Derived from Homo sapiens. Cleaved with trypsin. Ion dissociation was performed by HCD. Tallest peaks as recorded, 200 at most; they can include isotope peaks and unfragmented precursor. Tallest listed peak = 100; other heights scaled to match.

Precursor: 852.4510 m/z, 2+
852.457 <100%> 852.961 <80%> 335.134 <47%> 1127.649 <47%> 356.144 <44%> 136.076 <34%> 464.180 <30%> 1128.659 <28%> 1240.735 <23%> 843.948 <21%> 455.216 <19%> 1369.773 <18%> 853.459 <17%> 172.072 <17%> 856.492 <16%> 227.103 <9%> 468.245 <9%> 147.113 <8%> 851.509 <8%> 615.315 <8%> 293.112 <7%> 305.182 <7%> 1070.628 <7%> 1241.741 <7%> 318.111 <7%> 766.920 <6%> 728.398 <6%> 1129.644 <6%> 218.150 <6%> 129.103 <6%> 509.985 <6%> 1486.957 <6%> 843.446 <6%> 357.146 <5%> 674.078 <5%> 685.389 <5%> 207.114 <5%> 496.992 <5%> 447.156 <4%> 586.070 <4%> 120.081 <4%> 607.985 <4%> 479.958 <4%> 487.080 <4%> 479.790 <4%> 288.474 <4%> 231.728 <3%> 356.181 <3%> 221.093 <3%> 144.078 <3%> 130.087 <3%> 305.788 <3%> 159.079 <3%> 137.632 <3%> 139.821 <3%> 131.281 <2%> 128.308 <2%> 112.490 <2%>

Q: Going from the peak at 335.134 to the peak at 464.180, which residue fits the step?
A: Taking the difference yields 129.046, in agreement with glutamate (E), residue mass 129.043.

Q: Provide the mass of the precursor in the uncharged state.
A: (m/z − 1.00728) × 2 = 1702.887 Da.

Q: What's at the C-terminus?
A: K = lysine.

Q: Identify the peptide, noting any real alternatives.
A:
1. NGYEIGTIKLFYSAK	99%

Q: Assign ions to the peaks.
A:
120.08,imm(F)
129.10,y1-18
130.09,y1-17
136.08,imm(Y)
144.08,a2
147.11,y1
172.07,b2
218.15,y2
221.09,internal-GY
293.11,internal-YE
305.18,y3
318.11,b3-17
335.13,b3
447.16,b4-17
464.18,b4
468.25,y4
615.32,y5
685.39,y12^2+
728.40,y6
766.92,y13^2+
843.45,p-18^2+
843.95,p-17^2+
852.46,p^2+
852.96,p^2+ isotope
853.46,p^2+ 2nd isotope
856.49,y7
1070.63,y9
1127.65,y10
1128.66,y10 isotope
1240.74,y11
1241.74,y11 isotope
1369.77,y12

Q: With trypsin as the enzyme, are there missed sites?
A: The enzyme failed to cut after K9, giving a count of 1.

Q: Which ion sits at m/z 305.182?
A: That peak, m/z 305.182, is y3: the last 3 residues (SAK), charge 1+.